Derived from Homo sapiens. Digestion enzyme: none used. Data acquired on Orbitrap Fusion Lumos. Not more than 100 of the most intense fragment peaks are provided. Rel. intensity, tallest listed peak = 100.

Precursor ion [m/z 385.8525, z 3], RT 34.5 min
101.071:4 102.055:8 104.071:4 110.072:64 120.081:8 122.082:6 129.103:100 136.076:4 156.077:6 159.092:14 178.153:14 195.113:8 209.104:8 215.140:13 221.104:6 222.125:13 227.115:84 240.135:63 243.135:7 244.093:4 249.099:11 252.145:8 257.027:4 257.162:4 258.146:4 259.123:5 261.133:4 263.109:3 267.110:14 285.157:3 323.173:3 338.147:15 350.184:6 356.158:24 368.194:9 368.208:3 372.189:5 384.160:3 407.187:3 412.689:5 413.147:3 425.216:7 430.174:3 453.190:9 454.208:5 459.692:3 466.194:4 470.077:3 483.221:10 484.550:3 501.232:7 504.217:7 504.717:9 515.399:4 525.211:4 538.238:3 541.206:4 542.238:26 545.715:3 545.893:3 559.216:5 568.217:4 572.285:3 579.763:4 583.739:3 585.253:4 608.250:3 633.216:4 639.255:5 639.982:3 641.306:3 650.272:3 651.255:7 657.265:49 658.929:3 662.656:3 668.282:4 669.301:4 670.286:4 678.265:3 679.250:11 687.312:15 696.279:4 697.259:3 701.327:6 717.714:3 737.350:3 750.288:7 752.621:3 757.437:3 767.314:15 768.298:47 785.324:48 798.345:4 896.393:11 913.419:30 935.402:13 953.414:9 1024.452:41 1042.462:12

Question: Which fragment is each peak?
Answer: y2 +HA at 227.115, y3 +E at 356.158, y4 +W at 542.238, y5 +D at 657.265, y6 +Q at 785.324, y7 +K at 913.419, y8 +E at 1042.462, b2 +LE at 243.135, y2-18 at 209.104, y3-18 at 338.147, y5-18 at 639.255, y6-18 at 767.314, y6-17 at 768.298, y6-18^2 at 384.160, y7-17 at 896.393, y8-18 at 1024.452, a2 at 215.140, int(EK-18) at 240.135, int(QD) at 244.093, int(EH-18) at 249.099, int(KQ) at 257.162, int(EK) at 258.146, int(EH) at 267.110, int(KQD) at 372.189, int(QDW) at 430.174, int(WEH) at 453.190, int(EKQD) at 501.232, int(QDWE) at 559.216, int(DWEH) at 568.217, Imm-Q at 101.071, Imm-E at 102.055, Imm-H at 110.072, Imm-W at 159.092

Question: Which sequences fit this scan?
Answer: LEKQDWEHA 99%

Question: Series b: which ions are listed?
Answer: b2.